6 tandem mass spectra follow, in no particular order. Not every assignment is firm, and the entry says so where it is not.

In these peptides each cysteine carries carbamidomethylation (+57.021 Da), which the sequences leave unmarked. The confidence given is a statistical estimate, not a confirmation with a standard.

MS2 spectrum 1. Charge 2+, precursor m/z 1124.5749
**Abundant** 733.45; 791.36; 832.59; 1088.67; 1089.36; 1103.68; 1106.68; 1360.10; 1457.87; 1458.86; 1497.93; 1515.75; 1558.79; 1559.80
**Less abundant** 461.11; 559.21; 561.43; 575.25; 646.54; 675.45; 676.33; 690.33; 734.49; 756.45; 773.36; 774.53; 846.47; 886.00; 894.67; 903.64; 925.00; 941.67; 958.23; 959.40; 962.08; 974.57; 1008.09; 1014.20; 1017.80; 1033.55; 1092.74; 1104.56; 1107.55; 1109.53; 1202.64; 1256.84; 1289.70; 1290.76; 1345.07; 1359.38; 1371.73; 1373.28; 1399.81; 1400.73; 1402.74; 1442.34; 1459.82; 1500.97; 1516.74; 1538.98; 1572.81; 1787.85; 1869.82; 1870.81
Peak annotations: y5 (561.43); y7 +GG (675.45); y11 (1103.68); y12 +V (1202.64); y13 +S (1289.70); y15 +PA (1457.87); y16 +T (1558.79); y18 +TQ (1787.85); y18^2 (894.67); y20^2 +VM[Oxidation] (1017.80); b4 (461.11); b6 +TQ (690.33); b7 +T (791.36); b9 +PA (959.40); y8-H2O (756.45); b7-H2O (773.36); b9-H2O (941.67); b19-H2O (1869.82); y11 isotope (1104.56); y13 isotope (1290.76); y15 isotope (1458.86); y16 isotope (1559.80)
ID: DVVM[Oxidation]TQTPASVSEP[Oxidation]VGGTVTIK
Chance of being right: 30%
Alternative assignments: another sequence or form (70%)

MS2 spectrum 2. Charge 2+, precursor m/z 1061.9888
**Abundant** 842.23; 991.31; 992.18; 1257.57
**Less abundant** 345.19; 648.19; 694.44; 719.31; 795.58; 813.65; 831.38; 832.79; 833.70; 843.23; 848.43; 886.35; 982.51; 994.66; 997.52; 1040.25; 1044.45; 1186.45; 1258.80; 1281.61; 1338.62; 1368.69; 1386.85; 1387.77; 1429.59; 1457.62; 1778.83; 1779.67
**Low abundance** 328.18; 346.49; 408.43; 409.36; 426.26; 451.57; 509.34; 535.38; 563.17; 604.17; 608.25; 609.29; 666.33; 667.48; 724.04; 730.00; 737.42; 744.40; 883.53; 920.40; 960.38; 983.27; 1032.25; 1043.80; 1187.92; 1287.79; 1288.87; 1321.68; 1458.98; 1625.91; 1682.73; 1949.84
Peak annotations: y3 +GLR (345.19); y6 +SFD (694.44); y7 +H (831.38); y8 +E (960.38); y10 +EP (1186.45); y11 +A (1257.57); y12 +E (1386.85); y13 +A (1457.62); y15 +PA (1625.91); y15^2 (813.65); y16 +G (1682.73); y16^2 (842.23); y19^2 +ALD (991.31); b7 (666.33); b8 +A (737.42); b14 (1429.59); b17 +SFD (1778.83); y3-NH3 (328.18); y12-H2O (1368.69); b7-H2O (648.19); b8-H2O (719.31); b9-H2O (848.43); y16-H2O^2 or b16^2 (832.79); y12 isotope (1387.77)
ID: [Delta:H(2)C(2)]-DALDGPAAEAEPEHSFDGLR
Chance of being right: 85%
Alternative assignments: another sequence or form (15%)
Modified residues: an acetaldehyde adduct on the N-terminus
Theoretical neutral mass: 2121.9603 Da
Protein's organism: Homo sapiens

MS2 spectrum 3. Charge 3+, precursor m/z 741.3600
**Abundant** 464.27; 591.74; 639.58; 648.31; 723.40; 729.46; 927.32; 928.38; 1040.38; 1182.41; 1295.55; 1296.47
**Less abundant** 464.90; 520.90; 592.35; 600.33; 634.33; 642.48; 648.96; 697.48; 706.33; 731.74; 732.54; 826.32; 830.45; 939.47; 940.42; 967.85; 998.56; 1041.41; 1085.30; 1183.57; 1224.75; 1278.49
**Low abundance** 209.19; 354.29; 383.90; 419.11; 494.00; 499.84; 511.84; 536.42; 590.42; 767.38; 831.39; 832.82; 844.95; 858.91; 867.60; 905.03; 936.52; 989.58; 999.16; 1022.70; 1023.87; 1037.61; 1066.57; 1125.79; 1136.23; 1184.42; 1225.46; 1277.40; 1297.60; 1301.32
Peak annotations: y7 (830.45); y8 +P (927.32); y9^2 +A (499.84); y10 +S (1085.30); y11 +P (1182.41); y11^2 (591.74); y12^2 +T (642.48); b2 +AH (209.19); b9 (826.32); b10 +L (939.47); b11 +T (1040.38); b11^2 (520.90); b14 +PSA (1295.55); b14^2 (648.31); b20^2 (967.85); y3-NH3 (419.11); b14-H2O^2 (639.58); b5 or y8^2 (464.27); y7 isotope (831.39); b10 isotope (940.42); b11 isotope (1041.41); y11 isotope (1183.57); b14 isotope (1296.47)
ID: AHASPFSGALTPSAPPGPE[Methyl]M[Oxidation]NR
Chance of being right: 40%
Alternative assignments: another sequence or form (60%)

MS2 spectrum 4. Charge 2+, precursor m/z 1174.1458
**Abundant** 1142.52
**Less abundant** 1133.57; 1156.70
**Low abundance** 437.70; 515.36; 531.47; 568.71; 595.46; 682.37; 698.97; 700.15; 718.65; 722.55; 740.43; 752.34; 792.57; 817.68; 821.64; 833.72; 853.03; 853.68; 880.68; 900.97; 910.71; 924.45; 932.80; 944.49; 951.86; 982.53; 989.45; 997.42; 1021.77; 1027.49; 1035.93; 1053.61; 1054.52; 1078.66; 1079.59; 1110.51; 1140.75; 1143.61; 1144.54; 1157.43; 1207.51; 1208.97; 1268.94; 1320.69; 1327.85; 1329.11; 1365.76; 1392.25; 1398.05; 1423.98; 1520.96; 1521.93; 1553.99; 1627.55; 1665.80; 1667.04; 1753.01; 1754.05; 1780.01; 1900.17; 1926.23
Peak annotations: none made
ID: unknown

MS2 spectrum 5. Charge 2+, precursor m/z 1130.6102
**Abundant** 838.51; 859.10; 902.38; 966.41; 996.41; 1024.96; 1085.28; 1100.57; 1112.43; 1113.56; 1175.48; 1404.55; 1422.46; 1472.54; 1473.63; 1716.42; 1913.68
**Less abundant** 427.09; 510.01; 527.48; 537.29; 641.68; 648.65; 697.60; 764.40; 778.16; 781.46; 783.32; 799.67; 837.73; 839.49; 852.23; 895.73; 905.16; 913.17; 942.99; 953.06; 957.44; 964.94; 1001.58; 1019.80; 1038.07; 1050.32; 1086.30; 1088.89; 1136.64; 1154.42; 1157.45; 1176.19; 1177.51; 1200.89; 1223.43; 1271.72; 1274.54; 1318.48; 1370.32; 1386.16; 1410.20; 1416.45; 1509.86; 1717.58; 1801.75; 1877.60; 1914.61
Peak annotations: y8 (838.51); y9 +Y (1001.58); y11 +SS (1175.48); y12 +V (1274.54); y14 +PT (1472.54); y16 +PM[Oxidation] (1716.42); y16^2 (859.10); y17^2 +S (902.38); y18^2 +T (953.06); y19^2 +S (996.41); b10 (1085.28); b13 +SSY (1422.46); b18 (1913.68); y11-H2O (1157.45); b11-H2O (1154.42); b13-H2O (1404.55); y8 isotope (839.49); b10 isotope (1086.30); y14 isotope (1473.63); y16 isotope (1717.58); b18 isotope (1914.61)
ID: [Acetyl]-LLSTSPM[Oxidation]PTVSSYPPLAISLK
Chance of being right: 75%
Alternative assignments: another sequence or form (25%)

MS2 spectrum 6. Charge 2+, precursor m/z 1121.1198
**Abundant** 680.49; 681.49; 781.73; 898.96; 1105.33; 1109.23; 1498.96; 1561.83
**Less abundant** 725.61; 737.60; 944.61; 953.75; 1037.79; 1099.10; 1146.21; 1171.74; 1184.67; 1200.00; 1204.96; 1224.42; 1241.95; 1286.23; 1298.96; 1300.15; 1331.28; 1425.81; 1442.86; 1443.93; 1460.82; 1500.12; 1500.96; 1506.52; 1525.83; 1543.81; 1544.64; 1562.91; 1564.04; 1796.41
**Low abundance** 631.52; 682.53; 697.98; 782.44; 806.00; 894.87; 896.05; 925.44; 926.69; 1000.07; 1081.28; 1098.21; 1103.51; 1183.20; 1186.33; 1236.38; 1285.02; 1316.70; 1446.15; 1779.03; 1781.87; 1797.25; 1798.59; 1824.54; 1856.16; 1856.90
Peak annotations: y6 (680.49); y7 +T (781.73); y8 +I (894.87); y9 +E[Methyl] (1037.79); y10 +F (1184.67); y11 +G (1241.95); y12 +G (1298.96); y14 +SL (1498.96); y17 +PTV (1796.41); y17^2 (898.96); b12 (1204.96); b14 +E[Methyl]I (1460.82); b15 +T (1561.83); b7-H2O (725.61); b9-NH3 (926.69); b14-H2O (1442.86); b15-H2O (1543.81); y6 isotope (681.49); y12 isotope (1300.15); y14 isotope (1500.12); b15 isotope (1562.91); y17 isotope (1797.25)
ID: MSVQPTVSLGGFE[Methyl]ITPPVVLR
Chance of being right: 40%
Alternative assignments: another sequence or form (60%)

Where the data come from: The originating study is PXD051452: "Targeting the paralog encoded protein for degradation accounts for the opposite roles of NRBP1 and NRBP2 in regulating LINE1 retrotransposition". The sample was taken from Homo sapiens. The protease used was trypsin. Fragment m/z values are accurate only to about 0.5.